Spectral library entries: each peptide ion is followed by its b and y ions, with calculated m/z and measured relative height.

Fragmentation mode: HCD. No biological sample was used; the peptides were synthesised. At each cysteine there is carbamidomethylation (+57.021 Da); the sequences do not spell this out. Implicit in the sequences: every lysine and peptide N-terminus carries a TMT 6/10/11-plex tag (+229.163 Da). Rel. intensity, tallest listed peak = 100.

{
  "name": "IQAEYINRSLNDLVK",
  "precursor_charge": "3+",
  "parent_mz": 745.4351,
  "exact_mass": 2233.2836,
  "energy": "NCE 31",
  "peaks": [[823.939,100,"b12^2"],[588.428,59,"y3"],[946.526,44,"y14^2"],[376.276,27,"y1"],[343.254,22,"b1"],[782.456,22,"y11^2"],[671.393,20,"b4"],[882.496,17,"y13^2"],[947.540,17,"b6"],[475.344,14,"y2"],[930.015,14,"b14^2"],[834.456,13,"b5"],[609.346,12,"b8^2"],[471.313,11,"b2"],[1017.614,11,"y7"],[817.498,10,"y5"],[880.481,10,"b13^2"],[703.455,9,"y4"],[846.978,7,"y12^2"],[542.350,5,"b3"],[766.425,5,"b11^2"],[709.404,4,"b10^2"],[1061.583,4,"b7"],[700.925,3,"y10^2"],[652.862,2,"b9^2"]]
}

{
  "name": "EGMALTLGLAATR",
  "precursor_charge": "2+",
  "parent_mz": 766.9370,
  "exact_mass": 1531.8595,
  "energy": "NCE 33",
  "peaks": [[359.213,100,"b1"],[175.119,67,"y1"],[618.312,67,"b4"],[1174.661,67,"y12"],[547.275,33,"b3"],[731.396,33,"b5"],[832.444,33,"b6"],[1002.549,33,"b8"]]
}

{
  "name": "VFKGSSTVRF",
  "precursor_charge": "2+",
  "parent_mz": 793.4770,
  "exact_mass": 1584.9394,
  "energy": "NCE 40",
  "peaks": [[329.239,100,"b1"],[583.353,67,"b7^2"],[1257.715,48,"y9"],[532.829,35,"b6^2"],[632.887,35,"b8^2"],[1110.647,32,"y8"],[476.307,30,"b2"],[710.937,28,"b9^2"],[753.389,23,"y7"],[322.187,20,"y2"],[421.256,19,"y3"],[1165.698,15,"b7"],[489.313,14,"b5^2"],[629.361,14,"y9^2"],[1064.651,14,"b6"],[522.303,11,"y4"],[555.827,11,"y8^2"],[833.565,11,"b3"],[890.586,10,"b4"]]
}

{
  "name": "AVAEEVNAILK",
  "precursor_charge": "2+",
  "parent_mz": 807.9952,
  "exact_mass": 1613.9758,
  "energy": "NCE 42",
  "peaks": [[301.207,100,"b1"],[376.276,50,"y1"],[400.276,49,"b2"],[729.398,34,"b5"],[489.360,27,"y2"],[600.355,25,"b4"],[471.313,24,"b3"],[942.509,16,"b7"],[828.466,12,"b6"],[1013.547,11,"b8"],[602.444,8,"y3"],[673.481,6,"y4"],[787.524,6,"y5"],[886.592,3,"y6"],[1126.631,3,"b9"],[1015.635,2,"y7"],[1215.715,2,"y9"],[1144.677,1,"y8"]]
}

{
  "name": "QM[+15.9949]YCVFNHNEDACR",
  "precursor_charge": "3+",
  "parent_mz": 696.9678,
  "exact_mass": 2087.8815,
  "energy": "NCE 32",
  "peaks": [[764.299,100,"y6"],[927.427,55,"b5"],[901.358,54,"y7"],[1015.401,51,"y8"],[451.183,43,"y7^2"],[1162.469,42,"y9"],[1188.538,41,"b7"],[650.256,38,"y5"],[828.358,37,"b4"],[406.187,34,"y3"],[120.081,31,"imm F"],[668.328,29,"b3"],[175.119,22,"y1"],[508.204,21,"y8^2"],[1074.495,18,"b6"],[521.214,15,"y4"],[505.264,14,"b2"],[842.358,14,"b11^2"],[877.877,14,"b12^2"],[663.302,10,"b8^2"],[358.229,8,"b1"]]
}

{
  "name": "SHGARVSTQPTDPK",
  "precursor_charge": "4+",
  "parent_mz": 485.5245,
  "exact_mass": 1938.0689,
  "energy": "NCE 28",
  "peaks": [[577.317,100,"b9^2"],[473.328,60,"y2"],[237.168,25,"y2^2"],[733.881,17,"b12^2"],[588.355,14,"y3"],[393.732,10,"y5^2"],[385.214,9,"b9^3"],[376.276,8,"y1"],[513.288,7,"b8^2"],[451.247,5,"b11^3"],[676.368,4,"b11^2"],[489.590,3,"b12^3"],[294.681,2,"y3^2"],[454.261,2,"b2"],[689.403,2,"y4"],[786.456,1,"y5"]]
}

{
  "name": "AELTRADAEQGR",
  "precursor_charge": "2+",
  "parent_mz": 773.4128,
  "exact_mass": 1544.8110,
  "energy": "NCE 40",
  "peaks": [[560.279,100,"y5"],[360.199,52,"y3"],[175.119,45,"y1"],[986.547,39,"b7"],[430.250,36,"b2"],[493.777,34,"b7^2"],[301.207,23,"b1"],[543.334,19,"b3"],[558.791,16,"y10^2"],[657.846,14,"b10^2"],[1371.707,14,"b11"],[644.382,12,"b4"],[686.357,12,"b11^2"],[746.343,12,"y7"],[232.140,11,"y2"],[1186.627,11,"b9"],[593.817,7,"b9^2"],[675.306,7,"y6"],[489.242,6,"y4"],[800.483,6,"b5"],[529.296,5,"b8^2"]]
}

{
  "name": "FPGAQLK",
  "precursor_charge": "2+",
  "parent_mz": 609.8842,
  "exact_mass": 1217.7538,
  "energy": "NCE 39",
  "peaks": [[842.530,100,"y6"],[377.239,70,"b1"],[376.276,27,"y1"],[489.360,19,"y2"],[421.768,16,"y6^2"],[745.477,14,"y5"],[617.418,11,"y3"],[730.409,9,"b5"],[602.350,8,"b4"],[688.456,8,"y4"],[843.493,6,"b6"],[531.313,5,"b3"],[474.291,1,"b2"]]
}

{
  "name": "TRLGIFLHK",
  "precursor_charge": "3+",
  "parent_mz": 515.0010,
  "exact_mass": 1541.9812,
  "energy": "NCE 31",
  "peaks": [[472.300,100,"y6^2"],[376.276,11,"y1"],[513.335,11,"y2"],[257.171,9,"y2^2"],[515.834,8,"b7^2"],[459.292,6,"b6^2"],[584.364,4,"b8^2"],[626.419,4,"y3"],[1030.661,4,"b7"],[917.577,3,"b6"],[313.713,2,"y3^2"],[387.247,2,"y4^2"],[657.424,2,"b4"],[773.487,2,"y4"],[385.758,1,"b5^2"],[770.509,1,"b5"]]
}

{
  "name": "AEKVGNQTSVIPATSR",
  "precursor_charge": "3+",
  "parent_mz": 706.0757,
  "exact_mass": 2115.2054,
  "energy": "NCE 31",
  "peaks": [[793.469,100,"b11^2"],[736.927,75,"b10^2"],[531.289,50,"y5"],[593.353,50,"b7^2"],[687.393,50,"b9^2"],[643.877,25,"b8^2"],[644.373,25,"y6"],[830.473,25,"y8"],[931.521,25,"y9"]]
}